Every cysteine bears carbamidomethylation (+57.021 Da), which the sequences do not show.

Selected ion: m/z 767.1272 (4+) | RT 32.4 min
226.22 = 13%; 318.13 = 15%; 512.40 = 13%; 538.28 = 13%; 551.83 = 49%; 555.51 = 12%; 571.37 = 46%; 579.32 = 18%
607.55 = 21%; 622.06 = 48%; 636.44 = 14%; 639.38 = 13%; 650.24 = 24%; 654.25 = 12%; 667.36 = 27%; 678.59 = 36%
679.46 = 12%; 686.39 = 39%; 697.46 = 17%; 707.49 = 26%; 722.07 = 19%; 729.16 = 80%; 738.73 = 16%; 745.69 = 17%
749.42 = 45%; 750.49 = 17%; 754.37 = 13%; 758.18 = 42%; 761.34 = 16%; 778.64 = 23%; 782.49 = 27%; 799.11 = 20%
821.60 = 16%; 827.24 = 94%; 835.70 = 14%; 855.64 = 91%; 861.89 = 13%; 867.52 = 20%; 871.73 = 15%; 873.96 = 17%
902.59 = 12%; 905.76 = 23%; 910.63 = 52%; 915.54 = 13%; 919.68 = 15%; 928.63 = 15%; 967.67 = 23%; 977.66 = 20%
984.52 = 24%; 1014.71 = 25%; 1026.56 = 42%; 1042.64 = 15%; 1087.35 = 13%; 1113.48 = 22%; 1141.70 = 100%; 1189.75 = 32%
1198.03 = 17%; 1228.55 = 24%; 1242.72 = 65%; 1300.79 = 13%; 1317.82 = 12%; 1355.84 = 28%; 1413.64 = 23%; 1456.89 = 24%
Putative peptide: SDDEPKPGSAEDQGPVTITPELADRLAEK (confidence 99%)
Modified residues: none
Chemical formula: C129H209N35O51
Calculated mass: 3064.4837 Da
Precursor error: -1.3 ppm
Backbone bonds with an ion: 14 of 28
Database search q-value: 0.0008
Observed mass: 3064.480 Da
Peak labels: b3 = 318.13, y15+++ = 551.83, y11++ = 622.06, b6-H2O = 654.25, y12++ = 678.59, b14++ = 707.49, y13++ = 729.16, y14++ = 778.64, y23+++ = 799.11, y15++ = 827.24, y16++ = 855.64, y25+++ = 873.96, y8 = 915.54, y17++ = 919.68, b10 = 984.52, b11 = 1113.48, y10 = 1141.70, y23++ = 1198.03, b12 = 1228.55, y11 = 1242.72, y12 = 1355.84, b14 = 1413.64, y13 = 1456.89

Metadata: Sample conditions: run type: fraction series; organism: Candidatus Nanohaloarchaeum antarcticus with Halorubrum lacusprofundi (enrichment co-culture); material: cells (whole cell protein extract); extract: SDS-PAGE gel slice, in-gel trypsin digest; fraction: gel slice 175-315 kDa. The peptides result from digestion with trypsin. Instrument | Orbitrap Fusion Lumos. Fragment masses are of low resolution, good to about 0.5 m/z.